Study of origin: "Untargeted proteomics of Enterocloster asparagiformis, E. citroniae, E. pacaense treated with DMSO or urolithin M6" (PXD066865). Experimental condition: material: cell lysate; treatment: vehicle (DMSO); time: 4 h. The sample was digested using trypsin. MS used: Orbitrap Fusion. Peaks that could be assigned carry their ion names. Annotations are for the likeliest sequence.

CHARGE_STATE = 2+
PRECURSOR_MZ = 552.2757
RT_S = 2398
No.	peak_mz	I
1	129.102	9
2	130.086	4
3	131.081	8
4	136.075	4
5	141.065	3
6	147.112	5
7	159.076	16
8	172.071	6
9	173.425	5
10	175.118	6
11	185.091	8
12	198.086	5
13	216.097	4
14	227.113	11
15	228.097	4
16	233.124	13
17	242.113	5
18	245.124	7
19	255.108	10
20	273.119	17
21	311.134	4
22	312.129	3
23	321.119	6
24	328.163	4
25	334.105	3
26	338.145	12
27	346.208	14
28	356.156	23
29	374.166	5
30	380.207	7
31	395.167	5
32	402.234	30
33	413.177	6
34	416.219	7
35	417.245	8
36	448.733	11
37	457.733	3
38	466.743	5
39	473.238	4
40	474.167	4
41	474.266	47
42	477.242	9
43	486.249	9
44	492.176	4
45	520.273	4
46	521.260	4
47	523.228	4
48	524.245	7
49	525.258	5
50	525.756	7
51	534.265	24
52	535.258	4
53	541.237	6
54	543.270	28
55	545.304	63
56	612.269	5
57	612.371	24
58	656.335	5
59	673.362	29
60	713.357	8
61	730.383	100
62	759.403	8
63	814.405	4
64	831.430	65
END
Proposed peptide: not identified
Precursor neutral mass: 1102.537 Da